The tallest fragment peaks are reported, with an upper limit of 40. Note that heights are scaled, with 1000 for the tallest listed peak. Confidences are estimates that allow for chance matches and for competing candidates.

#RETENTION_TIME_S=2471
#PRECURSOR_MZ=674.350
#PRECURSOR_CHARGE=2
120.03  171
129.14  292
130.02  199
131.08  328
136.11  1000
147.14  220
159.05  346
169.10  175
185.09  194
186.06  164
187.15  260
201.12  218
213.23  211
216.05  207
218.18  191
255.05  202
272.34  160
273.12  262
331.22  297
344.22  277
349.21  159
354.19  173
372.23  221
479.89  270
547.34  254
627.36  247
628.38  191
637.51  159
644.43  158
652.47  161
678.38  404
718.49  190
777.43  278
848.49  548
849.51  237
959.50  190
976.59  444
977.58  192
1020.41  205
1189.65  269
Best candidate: SAGGVQAVMSELAK - 99%
Modifications: none | Molecular formula: C56H98N16O20S | Monoisotopic mass: 1346.6864 Da | Bonds covered: 11 of 13 | Species: Ruminiclostridium cellulolyticum | Specificity: one end was not made by the enzyme | Order not fixed by the main ion series: S1-A2, S10-E11
Matched peaks: {"848.49": "y8+", "976.59": "y9+", "678.38": "y6+", "159.05": "b2+", "131.08": "a2+", "331.22": "y3+", "129.14": "y1-H2O+", "777.43": "y7+", "344.22": "a5+", "479.89": "y9-H2O++", "1189.65": "y12+", "273.12": "b4+", "547.34": "y5+", "849.51": "y8+ M+1", "372.23": "b5+", "147.14": "y1+", "201.12": "y2-NH3+", "216.05": "b3+", "255.05": "b4-H2O+", "977.58": "y9+ M+1", "218.18": "y2+", "959.50": "y9-NH3+", "354.19": "b5-H2O+"}

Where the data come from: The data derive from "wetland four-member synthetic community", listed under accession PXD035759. Cell pellets lysed in SDS/DTT buffer at 60 °C, TCA/acetone precipitation, filter-aided sample preparation with Trypsin/LysC digestion; 2D-LC-MS/MS, label-free, on an Orbitrap instrument. Recorded for this sample: organism: Ruminiclostridium cellulolyticum + Desulfovibrio vulgaris + Methanospirillum hungatei + Methanosaeta concilii; strain: H10 + Hildenborough + JF-1 + GP6; material: cells (quad-culture cell pellet); medium: modified VM medium with 10 g/L cellulose. Enzyme: trypsin. Fragmentation was carried out by HCD, with LTQ Orbitrap Elite as the instrument. Fragments were measured at unit resolution, so match them within 0.5 m/z.